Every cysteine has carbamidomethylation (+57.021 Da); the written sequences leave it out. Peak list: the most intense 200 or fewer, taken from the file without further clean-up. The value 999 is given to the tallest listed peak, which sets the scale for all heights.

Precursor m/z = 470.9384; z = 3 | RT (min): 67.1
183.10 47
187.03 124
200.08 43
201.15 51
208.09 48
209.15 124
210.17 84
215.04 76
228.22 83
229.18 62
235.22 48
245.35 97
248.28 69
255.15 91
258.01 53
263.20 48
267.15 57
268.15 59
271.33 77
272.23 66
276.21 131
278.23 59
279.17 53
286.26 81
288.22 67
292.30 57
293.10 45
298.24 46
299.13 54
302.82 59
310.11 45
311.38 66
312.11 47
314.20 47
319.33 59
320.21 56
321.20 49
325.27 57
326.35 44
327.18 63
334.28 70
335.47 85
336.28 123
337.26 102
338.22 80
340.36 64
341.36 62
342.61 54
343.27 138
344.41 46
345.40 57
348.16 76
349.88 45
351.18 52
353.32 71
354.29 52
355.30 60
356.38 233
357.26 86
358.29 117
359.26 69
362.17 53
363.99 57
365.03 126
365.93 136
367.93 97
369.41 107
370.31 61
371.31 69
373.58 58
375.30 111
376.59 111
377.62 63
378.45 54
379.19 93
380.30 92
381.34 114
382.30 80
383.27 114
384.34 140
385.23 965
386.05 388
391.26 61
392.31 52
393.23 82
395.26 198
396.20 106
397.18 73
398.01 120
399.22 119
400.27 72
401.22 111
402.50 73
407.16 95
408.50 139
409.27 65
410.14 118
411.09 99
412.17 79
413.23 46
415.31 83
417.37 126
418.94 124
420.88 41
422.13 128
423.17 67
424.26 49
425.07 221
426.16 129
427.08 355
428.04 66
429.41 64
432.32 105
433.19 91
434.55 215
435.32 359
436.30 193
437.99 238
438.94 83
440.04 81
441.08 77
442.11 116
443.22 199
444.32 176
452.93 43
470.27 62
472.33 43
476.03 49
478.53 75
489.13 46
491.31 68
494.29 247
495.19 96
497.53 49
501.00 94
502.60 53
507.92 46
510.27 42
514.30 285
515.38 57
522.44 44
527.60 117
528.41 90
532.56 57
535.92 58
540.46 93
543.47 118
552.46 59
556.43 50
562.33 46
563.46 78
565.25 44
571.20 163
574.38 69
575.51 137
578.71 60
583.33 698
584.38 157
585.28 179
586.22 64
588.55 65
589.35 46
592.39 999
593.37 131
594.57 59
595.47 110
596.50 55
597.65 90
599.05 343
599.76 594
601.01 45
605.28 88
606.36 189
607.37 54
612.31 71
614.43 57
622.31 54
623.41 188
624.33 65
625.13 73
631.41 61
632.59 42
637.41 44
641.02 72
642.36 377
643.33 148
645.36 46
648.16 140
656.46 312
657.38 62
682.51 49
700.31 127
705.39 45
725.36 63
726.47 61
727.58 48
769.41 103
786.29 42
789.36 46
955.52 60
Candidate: VKEVADFKVFTK
Match confidence: 0.98
Alternatives: none close
PTMs: none; Elemental formula: C67H107N15O18; Calculated monoisotopic mass: 1409.7919 Da; Intensity explained: 17%; Bonds covered: 5 of 11; Protein: Filamin-C (FLNC, Q14315); Protein positions: 491-502; Taxon: Homo sapiens; Neutral mass: 1409.793 Da; Order not fixed by the main ion series: E3-V4, A5-D6, F7-K8, V9-K12
Marked peaks: [(592.39, "y10 2+"), (385.23, "y6 2+"), (642.36, "b6"), (656.46, "y11 2+"), (494.29, "y4"), (395.26, "y3 or b7 2+"), (643.33, "b6 M+1"), (769.41, "y6"), (495.19, "y4 M+1"), (228.22, "b2"), (955.52, "y8")]

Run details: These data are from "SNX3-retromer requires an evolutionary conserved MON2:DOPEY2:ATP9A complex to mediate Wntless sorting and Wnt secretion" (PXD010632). Species of origin: Homo sapiens. The sample: strain: RPE-1; material: cell lysate; extract: GFP nanotrap immunoprecipitation; silac channels: GFP (light), GFP-SNX3 (medium), GFP-SNX12 (heavy). Cleavage enzyme: trypsin. How were the spectra acquired? On LTQ Orbitrap Velos, using CID. Fragment masses are of low resolution, good to about 0.5 m/z.